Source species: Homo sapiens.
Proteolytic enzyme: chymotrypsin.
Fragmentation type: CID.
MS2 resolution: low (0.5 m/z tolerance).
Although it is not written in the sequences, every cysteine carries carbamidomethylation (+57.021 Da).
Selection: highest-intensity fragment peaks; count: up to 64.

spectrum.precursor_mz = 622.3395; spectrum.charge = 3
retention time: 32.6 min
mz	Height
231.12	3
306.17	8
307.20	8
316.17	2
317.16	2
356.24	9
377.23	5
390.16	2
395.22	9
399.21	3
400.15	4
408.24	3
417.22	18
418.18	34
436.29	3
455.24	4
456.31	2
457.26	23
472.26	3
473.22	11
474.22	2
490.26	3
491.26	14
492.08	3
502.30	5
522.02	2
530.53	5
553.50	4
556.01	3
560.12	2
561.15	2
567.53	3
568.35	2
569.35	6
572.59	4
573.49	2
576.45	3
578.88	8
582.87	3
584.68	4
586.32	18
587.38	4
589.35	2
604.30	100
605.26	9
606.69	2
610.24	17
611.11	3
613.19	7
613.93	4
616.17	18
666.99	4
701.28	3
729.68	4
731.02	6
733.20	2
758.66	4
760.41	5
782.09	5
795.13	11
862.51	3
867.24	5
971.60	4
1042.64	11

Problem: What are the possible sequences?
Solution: FEKKSLEDKTERELL (confidence 99%)

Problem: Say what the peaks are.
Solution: 356.24 is y3-H2O; 377.23 is a3; 502.30 is y8++; 578.88 is b14+++; 604.30 is b10++; 666.99 is y11++; 731.02 is y12++; 760.41 is y6; 795.13 is y13++; 862.51 is b7

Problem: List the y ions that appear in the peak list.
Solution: y6, y8, y11, y12 and y13.

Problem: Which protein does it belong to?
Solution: Prothrombin (F2, P00734), residues 342 to 356.